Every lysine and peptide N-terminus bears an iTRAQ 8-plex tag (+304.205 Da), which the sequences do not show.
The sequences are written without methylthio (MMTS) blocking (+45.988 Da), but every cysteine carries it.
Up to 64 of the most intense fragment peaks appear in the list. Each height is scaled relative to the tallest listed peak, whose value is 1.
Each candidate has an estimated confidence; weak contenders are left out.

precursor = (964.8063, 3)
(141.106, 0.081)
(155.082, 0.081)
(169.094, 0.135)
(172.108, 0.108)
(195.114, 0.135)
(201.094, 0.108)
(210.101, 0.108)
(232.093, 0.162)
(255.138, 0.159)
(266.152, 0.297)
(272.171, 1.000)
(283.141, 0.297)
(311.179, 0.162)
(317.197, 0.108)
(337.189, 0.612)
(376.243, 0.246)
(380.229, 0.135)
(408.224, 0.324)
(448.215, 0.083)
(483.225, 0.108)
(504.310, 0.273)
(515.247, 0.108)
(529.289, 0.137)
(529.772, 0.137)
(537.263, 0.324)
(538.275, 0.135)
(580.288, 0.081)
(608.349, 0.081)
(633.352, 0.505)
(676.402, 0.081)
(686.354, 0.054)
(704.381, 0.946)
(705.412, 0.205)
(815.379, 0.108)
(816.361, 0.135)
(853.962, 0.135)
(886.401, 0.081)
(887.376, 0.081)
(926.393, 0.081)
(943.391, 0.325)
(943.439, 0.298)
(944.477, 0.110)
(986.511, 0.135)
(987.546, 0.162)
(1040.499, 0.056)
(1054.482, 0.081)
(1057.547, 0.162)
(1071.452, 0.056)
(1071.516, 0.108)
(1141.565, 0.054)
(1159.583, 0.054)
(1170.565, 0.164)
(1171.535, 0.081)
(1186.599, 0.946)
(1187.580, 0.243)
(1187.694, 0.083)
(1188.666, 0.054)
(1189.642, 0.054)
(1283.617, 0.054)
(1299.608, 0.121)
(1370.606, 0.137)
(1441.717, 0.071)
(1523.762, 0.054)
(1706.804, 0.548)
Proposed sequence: AQEAPGQAEPPAAAEVQGAGNENEPR - confident, 99%
Mods: only the fixed ones; Theoretical neutral mass: 2891.3952 Da; Mass error: +0.6 ppm; Intensity explained: 63%; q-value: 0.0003; Organism: Homo sapiens; Order not shown by the fragments: P5-Q7, P10-A13, V16-Q17, G20-E24, P25-R26
Assigned peaks: int PG (155.082) | int PP (195.114) | int PPA (266.152) | y(2) (272.171) | int PGQ (283.141) | int PPAA (337.189) | b(1) (376.243) | int PPAAA (408.224) | b(2) (504.310) | int PPAAAE (537.263) | b(3) (633.352) | b(4) (704.381) | y(7) (815.379) | y(8) (886.401) | y(9)-NH3 (926.393) | y(9) (943.439) | b(7) (986.511) | b(8) (1057.547) | y(11) (1170.565) | b(9) (1186.599) | y(12) (1299.608) | y(13) (1370.606) | y(17) (1706.804)

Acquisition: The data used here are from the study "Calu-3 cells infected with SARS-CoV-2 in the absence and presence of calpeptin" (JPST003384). Organism of origin: Homo sapiens. The sample: strain: Calu-3; material: cells. Proteins were digested with trypsin. The peptides were measured on TripleTOF 5600.